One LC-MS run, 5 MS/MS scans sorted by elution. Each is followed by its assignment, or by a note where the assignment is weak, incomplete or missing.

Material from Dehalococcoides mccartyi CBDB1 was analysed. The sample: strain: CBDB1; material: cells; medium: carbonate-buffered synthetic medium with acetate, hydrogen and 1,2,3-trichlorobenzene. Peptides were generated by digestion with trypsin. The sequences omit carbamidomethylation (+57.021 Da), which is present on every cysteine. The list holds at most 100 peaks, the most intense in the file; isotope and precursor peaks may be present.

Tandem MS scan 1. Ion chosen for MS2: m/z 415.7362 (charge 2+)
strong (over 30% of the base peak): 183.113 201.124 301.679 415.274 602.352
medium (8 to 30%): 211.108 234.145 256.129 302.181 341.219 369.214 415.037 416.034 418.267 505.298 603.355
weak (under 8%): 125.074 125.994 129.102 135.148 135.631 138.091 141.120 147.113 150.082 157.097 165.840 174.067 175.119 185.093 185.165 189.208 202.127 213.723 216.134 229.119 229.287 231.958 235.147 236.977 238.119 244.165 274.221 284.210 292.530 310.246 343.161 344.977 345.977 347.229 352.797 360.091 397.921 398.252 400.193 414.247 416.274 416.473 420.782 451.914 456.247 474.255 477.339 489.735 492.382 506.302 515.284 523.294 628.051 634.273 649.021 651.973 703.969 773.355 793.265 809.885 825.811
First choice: EVPSAISK
ID confidence: 0.95
Theoretical neutral mass: 829.4545 Da
Matched intensity: 66%
Bond coverage: 6 of 7
Taxon: Dehalococcoides mccartyi
Peak labels: y1 at 147.113; y2 at 234.145; y3 at 347.229; y4 at 418.267; y5 at 505.298; y6 at 602.352; y6^2+ at 301.679; b2 at 229.119; y1-18 at 129.102; y2-18 at 216.134; b2-18 at 211.108; a2 at 201.124; internal PS-28 at 157.097; internal PS at 185.093; internal PSA-18 at 238.119; internal PSA at 256.129; internal PSAI at 369.214; internal PSAIS at 456.247; a2 iso1 at 202.127; y2 iso1 at 235.147; y6^2+ iso1 at 302.181; y5 iso1 at 506.302; y6 iso1 at 603.355

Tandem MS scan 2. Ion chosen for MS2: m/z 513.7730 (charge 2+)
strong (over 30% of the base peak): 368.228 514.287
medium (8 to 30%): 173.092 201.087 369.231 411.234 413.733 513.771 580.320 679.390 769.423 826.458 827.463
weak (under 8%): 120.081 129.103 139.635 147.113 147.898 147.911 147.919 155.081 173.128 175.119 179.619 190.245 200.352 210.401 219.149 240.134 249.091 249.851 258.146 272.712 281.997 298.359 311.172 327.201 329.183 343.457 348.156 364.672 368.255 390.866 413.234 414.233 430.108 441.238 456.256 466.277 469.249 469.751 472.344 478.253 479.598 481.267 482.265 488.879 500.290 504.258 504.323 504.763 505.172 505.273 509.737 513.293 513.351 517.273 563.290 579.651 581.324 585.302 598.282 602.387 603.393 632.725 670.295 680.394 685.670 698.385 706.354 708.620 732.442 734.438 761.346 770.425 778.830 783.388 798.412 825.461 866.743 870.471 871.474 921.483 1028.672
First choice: AEFVNYKR
ID confidence: 0.95
Theoretical neutral mass: 1025.5294 Da
Matched intensity: 33%
Bond coverage: 6 of 7
Taxon: Dehalococcoides mccartyi
Peak labels: y1 at 175.119; y3 at 466.277; y4 at 580.320; y5 at 679.390; y6 at 826.458; y6^2+ at 413.733; y7^2+ at 478.253; b2 at 201.087; b3 at 348.156; y4-17 at 563.290; y7-18^2+ at 469.249; a2 at 173.092; precursor-18^2+ at 504.763; precursor^2+ at 513.771; internal VNYK at 505.273; imm(F) at 120.081; y6^2+ iso1 at 414.233; y4 iso1 at 581.324; y5 iso1 at 680.394; y6 iso1 at 827.463

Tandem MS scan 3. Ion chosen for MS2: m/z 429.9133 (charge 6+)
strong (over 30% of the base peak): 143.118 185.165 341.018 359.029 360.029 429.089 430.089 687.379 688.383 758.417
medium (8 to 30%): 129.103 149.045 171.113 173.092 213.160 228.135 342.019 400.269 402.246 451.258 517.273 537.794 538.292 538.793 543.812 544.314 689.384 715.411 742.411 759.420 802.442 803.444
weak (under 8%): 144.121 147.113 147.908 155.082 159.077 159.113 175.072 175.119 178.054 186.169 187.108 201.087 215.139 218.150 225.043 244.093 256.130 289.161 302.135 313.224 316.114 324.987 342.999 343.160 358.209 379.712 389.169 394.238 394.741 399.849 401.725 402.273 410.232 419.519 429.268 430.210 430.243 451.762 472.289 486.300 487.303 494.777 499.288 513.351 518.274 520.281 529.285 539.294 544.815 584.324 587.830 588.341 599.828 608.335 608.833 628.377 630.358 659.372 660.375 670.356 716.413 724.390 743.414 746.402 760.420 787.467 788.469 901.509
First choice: unknown

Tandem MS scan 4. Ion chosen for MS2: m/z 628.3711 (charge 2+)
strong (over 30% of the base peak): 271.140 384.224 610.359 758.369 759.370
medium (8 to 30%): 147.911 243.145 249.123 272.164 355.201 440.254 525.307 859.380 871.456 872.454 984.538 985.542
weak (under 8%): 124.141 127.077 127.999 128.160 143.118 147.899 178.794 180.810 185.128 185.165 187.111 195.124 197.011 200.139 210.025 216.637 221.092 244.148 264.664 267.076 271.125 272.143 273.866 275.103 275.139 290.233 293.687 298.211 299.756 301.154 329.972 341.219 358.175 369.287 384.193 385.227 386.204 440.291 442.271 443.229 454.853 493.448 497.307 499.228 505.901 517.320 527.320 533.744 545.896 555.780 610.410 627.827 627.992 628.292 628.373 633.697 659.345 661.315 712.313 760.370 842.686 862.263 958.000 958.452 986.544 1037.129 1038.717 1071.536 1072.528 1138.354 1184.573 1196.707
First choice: no reliable match

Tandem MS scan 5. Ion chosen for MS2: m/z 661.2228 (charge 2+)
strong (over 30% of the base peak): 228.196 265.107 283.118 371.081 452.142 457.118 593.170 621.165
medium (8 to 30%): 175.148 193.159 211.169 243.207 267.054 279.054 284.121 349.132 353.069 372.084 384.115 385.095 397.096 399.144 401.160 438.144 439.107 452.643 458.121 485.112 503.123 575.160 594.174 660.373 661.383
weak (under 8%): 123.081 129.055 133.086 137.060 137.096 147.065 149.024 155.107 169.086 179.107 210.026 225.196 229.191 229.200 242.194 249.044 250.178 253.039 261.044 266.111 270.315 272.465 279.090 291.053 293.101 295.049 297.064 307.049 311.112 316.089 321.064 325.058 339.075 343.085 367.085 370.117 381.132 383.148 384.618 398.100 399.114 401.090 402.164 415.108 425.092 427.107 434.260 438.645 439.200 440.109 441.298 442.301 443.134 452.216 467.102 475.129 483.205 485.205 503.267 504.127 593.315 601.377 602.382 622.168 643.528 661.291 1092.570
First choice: unassigned